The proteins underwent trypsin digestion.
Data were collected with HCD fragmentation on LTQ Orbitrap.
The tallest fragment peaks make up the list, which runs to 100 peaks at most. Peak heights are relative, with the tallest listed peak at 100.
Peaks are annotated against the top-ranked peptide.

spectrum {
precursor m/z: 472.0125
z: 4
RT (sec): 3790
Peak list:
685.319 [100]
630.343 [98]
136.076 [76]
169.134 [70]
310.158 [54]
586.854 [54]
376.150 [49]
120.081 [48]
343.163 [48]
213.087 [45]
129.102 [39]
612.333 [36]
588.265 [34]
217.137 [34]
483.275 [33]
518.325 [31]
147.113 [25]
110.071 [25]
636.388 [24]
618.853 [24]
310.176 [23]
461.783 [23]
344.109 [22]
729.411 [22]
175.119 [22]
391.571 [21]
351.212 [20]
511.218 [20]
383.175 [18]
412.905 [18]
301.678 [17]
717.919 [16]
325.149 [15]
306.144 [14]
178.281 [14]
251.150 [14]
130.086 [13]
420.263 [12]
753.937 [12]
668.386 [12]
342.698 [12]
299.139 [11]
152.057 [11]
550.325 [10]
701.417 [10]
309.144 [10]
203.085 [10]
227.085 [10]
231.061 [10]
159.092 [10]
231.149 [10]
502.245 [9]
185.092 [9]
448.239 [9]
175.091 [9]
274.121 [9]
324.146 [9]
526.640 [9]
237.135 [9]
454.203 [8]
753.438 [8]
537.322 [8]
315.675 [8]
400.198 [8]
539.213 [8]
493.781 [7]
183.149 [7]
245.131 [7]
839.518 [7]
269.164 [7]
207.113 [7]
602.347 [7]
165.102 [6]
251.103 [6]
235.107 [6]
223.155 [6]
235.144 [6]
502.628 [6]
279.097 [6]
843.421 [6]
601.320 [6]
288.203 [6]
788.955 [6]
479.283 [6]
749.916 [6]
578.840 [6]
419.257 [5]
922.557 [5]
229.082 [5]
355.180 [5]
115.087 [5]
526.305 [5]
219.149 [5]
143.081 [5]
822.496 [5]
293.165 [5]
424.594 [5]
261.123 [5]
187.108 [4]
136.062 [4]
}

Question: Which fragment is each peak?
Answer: immonium H at 110.071 | immonium Y at 136.076 | y1 at 175.119 | a2 at 217.137 | b2 at 245.131 | y10^3+ at 412.905 | y7^2+ at 420.263 | y8-CH4SO^2+ at 461.783 | y8^2+ at 493.781 | y9-CH4SO^2+ at 518.325 | y9^2+ at 550.325 | y10-CH4SO^2+ at 586.854 | y10^2+ at 618.853 | y11-CH4SO^2+ at 636.388 | y11^2+ at 668.386 | y12-CH4SO^2+ at 717.919 | y12^2+ at 749.916 | y7-NH3 at 822.496 | y7 at 839.518 | y8-CH4SO at 922.557

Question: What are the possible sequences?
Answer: LMAAYVHLM(ox)PALVQRR
Confidence in the match: high

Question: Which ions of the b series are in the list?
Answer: b2.